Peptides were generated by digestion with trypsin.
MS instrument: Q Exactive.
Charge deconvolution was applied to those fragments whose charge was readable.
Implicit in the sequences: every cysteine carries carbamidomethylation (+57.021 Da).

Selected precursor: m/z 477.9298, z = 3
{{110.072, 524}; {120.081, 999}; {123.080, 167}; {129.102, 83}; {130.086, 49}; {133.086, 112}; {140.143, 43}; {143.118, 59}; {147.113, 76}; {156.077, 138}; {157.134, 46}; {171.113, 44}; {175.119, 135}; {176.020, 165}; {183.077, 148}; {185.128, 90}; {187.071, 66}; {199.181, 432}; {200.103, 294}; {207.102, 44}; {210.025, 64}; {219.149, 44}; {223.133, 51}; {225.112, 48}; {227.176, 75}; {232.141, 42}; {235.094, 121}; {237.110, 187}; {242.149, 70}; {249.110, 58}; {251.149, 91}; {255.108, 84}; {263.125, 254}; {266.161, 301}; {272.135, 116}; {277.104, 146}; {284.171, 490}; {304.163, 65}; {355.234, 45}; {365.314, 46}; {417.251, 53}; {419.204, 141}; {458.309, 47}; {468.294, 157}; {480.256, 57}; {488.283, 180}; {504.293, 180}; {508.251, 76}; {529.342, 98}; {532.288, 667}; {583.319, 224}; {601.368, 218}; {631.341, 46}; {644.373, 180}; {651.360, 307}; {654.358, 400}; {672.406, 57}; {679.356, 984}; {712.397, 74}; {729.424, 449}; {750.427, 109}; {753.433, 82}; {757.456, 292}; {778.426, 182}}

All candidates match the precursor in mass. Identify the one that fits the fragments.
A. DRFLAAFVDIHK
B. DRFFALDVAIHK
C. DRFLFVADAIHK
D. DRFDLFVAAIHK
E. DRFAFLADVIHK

Answer: C, DRFLFVADAIHK. Match counts for b and y ions: 5 for A, 5 for B, 10 for C, 5 for D and 4 for E.

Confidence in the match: very strong, 99%
Ion assignments: 120.081 -> immonium F; 679.356 -> b5; 532.288 -> b4; 110.072 -> immonium H; 284.171 -> y2; 654.358 -> y6; 651.360 -> a5; 266.161 -> y2-H2O; 583.319 -> y5; 778.426 -> b6; 504.293 -> a4; 468.294 -> y4; 419.204 -> b3; 272.135 -> b2; 750.427 -> a6; 251.149 -> int(IH); 185.128 -> int(AI); 255.108 -> b2-NH3; 129.102 -> y1-H2O; 147.113 -> y1; 187.071 -> int(AD); 143.118 -> int(VA-CO); 130.086 -> y1-NH3; 157.134 -> int(AI-CO); 171.113 -> int(VA)